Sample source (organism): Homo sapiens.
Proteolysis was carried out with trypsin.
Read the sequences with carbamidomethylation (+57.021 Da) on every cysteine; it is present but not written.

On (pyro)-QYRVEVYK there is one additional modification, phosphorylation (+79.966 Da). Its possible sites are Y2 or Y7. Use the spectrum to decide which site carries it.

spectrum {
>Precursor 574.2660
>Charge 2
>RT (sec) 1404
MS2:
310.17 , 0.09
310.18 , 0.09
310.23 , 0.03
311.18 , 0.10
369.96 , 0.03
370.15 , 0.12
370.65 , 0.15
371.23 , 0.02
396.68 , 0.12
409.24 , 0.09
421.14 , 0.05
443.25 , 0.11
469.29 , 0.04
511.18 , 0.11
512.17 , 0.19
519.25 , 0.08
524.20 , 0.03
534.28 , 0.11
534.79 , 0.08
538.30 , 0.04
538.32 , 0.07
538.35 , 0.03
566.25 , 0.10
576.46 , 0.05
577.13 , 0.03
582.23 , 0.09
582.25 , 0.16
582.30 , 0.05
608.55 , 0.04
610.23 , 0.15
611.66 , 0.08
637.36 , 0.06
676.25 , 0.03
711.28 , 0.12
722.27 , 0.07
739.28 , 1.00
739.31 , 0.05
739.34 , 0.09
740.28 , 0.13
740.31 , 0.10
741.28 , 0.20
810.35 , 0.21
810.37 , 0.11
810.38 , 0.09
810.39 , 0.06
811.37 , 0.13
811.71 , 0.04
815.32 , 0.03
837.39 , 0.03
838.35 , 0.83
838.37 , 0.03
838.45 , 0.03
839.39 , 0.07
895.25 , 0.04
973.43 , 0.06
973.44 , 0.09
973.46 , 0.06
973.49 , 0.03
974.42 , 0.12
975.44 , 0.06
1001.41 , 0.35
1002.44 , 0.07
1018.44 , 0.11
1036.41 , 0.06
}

The residue carrying it is Y2: (pyro)-QY(ph)RVEVYK. b4 at 610.23, b5 at 739.28 and b6 at 838.35: consistent with Y2, not with Y7.

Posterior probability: 0.90
Peak labels: 310.18 [y2], 409.24 [y3], 637.36 [y5], 511.18 [b3], 610.23 [b4], 739.28 [b5], 370.15 [b5 2+], 838.35 [b6], 1001.41 [b7], 722.27 [b5-NH3], 582.25 [a4], 711.28 [a5], 810.35 [a6]